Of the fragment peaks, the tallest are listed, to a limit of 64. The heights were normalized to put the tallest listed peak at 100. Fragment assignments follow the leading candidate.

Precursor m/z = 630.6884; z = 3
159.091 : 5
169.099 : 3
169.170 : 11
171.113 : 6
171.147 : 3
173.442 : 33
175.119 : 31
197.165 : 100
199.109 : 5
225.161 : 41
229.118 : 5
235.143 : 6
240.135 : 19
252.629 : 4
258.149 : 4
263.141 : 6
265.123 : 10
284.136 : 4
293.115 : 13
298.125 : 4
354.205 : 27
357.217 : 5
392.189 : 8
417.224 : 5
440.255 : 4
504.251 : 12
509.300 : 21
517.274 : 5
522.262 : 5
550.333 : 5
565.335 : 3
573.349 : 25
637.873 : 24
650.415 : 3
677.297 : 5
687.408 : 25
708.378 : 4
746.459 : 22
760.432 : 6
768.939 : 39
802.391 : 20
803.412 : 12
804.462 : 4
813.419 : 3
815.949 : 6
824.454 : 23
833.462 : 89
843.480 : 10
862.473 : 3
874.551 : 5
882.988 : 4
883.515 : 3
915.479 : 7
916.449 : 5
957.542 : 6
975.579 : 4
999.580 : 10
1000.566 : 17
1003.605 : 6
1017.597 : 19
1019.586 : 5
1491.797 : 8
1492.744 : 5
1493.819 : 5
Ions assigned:
175.119 y1
708.378 y5
1017.597 y8
509.300 y8++
573.349 y9++
637.873 y10++
687.408 y11++
768.939 y12++
833.462 y13++
882.988 y14++
225.161 b2
354.205 b3
517.274 b4
999.580 y8-H2O
1000.566 y8-NH3
760.432 y12-NH3++
824.454 y13-H2O++
197.165 a2
240.135 int EK-H2O
258.149 int EK
263.141 int YV
265.123 int EY-CO
293.115 int EY
357.217 int VEK
392.189 int VEY
Possible peptides:
1) [Delta:H(2)C(2)]-VVEYVEKPVIVYRDR (80%)

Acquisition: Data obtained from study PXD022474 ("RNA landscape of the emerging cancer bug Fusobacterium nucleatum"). The sample was prepared from Fusobacterium nucleatum subsp. nucleatum ATCC 23726. Experimental condition: strain: ATCC 23726. Proteolysis was carried out with trypsin. Which instrument and fragmentation? Orbitrap Fusion and HCD.